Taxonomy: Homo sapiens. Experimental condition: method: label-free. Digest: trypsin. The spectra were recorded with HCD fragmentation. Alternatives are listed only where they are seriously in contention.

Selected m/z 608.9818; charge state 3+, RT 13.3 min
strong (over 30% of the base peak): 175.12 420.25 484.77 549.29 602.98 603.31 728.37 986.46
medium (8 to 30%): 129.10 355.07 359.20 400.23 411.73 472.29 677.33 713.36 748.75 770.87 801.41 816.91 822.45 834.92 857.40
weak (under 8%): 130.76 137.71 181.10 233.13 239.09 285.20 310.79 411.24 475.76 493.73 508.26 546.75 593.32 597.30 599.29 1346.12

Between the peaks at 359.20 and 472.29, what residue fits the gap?
The spacing of 113.09 matches leucine or isoleucine (L/I), whose residue mass is 113.08.

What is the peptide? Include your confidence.
KRDQAEEEPNRIPSR (confidence 0.99)

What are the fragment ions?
[(175.12, "y1"), (285.20, "b2"), (359.20, "y3"), (400.23, "b3"), (411.24, "y7-H2O^2"), (411.73, "y7-NH3^2"), (420.25, "y7^2"), (472.29, "y4"), (475.76, "y8-H2O^2"), (484.77, "y8^2"), (493.73, "b8^2"), (549.29, "y9^2"), (599.29, "b10^2"), (602.98, "precursor-H2O^3"), (603.31, "precursor-NH3^3"), (677.33, "b11^2"), (713.36, "y12^2"), (728.37, "b6"), (770.87, "y13^2"), (816.91, "b14-H2O^2"), (822.45, "y7-NH3"), (857.40, "b7"), (986.46, "b8")]

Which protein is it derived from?
Mediator of DNA damage checkpoint protein 1 (MDC1, Q14676), residues 1865 to 1879.